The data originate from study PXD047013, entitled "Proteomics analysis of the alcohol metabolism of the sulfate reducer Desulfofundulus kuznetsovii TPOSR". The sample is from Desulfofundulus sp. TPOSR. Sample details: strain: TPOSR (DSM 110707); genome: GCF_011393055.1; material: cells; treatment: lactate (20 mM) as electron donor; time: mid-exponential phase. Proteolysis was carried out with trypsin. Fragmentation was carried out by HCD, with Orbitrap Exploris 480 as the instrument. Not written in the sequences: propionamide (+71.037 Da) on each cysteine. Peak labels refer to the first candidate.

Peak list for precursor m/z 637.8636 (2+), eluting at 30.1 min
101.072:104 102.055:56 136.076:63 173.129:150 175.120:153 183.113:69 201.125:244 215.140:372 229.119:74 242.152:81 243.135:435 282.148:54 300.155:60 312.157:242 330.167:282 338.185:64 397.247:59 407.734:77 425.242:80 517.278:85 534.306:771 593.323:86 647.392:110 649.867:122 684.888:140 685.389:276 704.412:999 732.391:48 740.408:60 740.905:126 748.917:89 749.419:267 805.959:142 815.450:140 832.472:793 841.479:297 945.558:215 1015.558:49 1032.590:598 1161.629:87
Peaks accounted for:
175.120 y(1)
338.185 y(2)
534.306 y(4)
647.392 y(5)
704.412 y(6)
832.472 y(7)
945.558 y(8)
1032.590 y(9)
1161.629 y(10)
243.135 b(2)
330.167 b(3)
517.278 y(4)-NH3
815.450 y(7)-NH3
1015.558 y(9)-NH3
312.157 b(3)-H2O
425.242 b(4)-H2O
215.140 a(2)
173.129 SL-CO internal
183.113 SL-H2O internal
201.125 SL internal
242.152 LQ internal
101.072 imm. Q
102.055 imm. E
136.076 imm. Y
Potential peptides:
1. LESLQGLPVYR (very high, 99%)
Modifications: none
Formula: C58H95N15O17
Calculated mass: 1273.7030 Da
Error: +7.5 ppm
Explained intensity: 76%
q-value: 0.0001